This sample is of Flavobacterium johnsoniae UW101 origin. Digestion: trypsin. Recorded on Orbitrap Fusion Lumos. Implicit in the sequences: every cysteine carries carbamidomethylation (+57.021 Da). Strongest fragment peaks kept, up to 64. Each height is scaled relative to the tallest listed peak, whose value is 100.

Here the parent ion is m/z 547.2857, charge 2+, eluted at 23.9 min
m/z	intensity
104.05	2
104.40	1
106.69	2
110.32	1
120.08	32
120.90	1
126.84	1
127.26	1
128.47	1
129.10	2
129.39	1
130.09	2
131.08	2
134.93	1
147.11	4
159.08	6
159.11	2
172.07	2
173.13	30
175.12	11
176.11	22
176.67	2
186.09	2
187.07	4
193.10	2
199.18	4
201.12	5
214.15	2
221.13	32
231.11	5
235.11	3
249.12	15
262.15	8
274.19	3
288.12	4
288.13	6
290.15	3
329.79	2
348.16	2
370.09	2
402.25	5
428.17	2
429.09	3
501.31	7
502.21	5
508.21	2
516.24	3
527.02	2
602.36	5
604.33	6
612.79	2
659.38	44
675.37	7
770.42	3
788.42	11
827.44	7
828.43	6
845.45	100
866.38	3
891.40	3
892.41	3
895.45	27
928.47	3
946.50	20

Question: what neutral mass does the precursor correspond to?
Subtract 1.00728 from the m/z and multiply the result by 2: 1092.557 Da.

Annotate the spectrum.
imm. F 120.08; int. TG-CO 131.08; int. TG 159.08; int. TV-CO 173.13; y1 175.12; int. GE 187.07; int. TV 201.12; a2 221.13; b2-H2O 231.11; b2 249.12; y2 274.19; int. TGE 288.12; b3-H2O 288.13; y3 402.25; y4 501.31; y5 602.36; y6 659.38; y7-H2O 770.42; y7 788.42; y8-H2O 827.44; y8 845.45; y9 946.50

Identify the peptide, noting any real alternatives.
  FTGEGTVQVR (prob. 0.99)

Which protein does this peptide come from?
Conserved repeat domain protein (Fjoh_3952, A5FCV7), residues 518 to 527.

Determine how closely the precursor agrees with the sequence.
The error is +0.4 ppm relative to the theoretical m/z of 547.2855.

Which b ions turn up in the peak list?
b2.